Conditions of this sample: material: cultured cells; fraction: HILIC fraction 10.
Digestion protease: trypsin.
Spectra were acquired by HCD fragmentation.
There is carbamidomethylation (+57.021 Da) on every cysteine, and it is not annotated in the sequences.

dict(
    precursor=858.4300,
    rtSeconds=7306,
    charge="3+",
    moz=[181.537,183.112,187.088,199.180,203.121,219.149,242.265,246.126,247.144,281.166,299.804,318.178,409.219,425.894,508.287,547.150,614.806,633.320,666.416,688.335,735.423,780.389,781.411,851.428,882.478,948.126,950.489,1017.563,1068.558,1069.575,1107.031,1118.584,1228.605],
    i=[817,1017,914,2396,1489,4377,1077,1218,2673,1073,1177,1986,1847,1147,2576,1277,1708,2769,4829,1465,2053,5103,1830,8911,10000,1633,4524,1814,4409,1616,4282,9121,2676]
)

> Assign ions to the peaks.
318.178 is y(3), 633.320 is y(6), 780.389 is y(7), 851.428 is y(8), 950.489 is y(9), 1118.584 is y(11), 409.219 is b(4), 508.287 is b(5), 735.423 is b(7), 882.478 is b(8), 1068.558 is b(9), 1228.605 is b(10), 614.806 is b(10)++

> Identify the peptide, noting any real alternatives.
TAVHVLNFWCLNPAVAFSDINGK
Confidence: 90%

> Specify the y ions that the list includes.
y3, y6, y7, y8, y9 and y11.

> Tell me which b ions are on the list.
b4, b5, b7, b8, b9 and b10.

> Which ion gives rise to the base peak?
The ion at m/z 882.478 is b(8), corresponding to the first 8 residues (TAVHVLNF), charge 1+.

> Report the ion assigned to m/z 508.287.
m/z: 508.287 | Ion: b(5) | Description: the first 5 residues (TAVHV), charge 1+